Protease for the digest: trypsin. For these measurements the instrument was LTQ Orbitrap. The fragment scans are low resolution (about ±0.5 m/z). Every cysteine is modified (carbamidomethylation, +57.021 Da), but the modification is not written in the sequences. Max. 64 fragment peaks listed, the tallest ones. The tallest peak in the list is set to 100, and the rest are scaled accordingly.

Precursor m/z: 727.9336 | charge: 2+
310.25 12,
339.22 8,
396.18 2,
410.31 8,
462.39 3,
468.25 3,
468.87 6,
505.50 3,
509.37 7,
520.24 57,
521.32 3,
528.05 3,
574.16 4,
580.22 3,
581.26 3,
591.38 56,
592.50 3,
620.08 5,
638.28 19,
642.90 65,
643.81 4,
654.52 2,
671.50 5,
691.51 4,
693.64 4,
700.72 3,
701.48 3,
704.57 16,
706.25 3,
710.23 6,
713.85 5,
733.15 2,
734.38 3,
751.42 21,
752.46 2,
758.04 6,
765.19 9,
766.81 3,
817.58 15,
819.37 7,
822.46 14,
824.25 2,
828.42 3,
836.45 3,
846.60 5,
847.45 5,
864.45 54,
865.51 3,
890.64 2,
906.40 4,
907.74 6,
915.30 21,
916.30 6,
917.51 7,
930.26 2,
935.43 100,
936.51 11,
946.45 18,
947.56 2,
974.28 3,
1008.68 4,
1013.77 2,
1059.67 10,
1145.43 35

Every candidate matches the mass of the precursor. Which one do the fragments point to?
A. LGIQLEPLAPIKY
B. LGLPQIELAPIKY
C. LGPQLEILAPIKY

LGPQLEILAPIKY, option C. Match counts for b and y ions: 12 for A, 12 for B and 16 for C.

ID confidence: confident
Assigned peaks:
* 935.43 = b_9
* 642.90 = y_11++
* 520.24 = y_4
* 591.38 = y_5
* 864.45 = b_8
* 1145.43 = b_11
* 751.42 = b_7
* 638.28 = b_6
* 946.45 = y_8
* 704.57 = y_6
* 817.58 = y_7
* 310.25 = y_2
* 936.51 = b_9 13C
* 1059.67 = y_9
* 509.37 = b_5
* 917.51 = b_9-H2O
* 847.45 = b_8-NH3
* 846.60 = b_8-H2O
* 521.32 = y_4 13C
* 592.50 = y_5 13C
* 865.51 = b_8 13C
* 734.38 = b_7-NH3
* 947.56 = y_8 13C
* 752.46 = b_7 13C
* 396.18 = b_4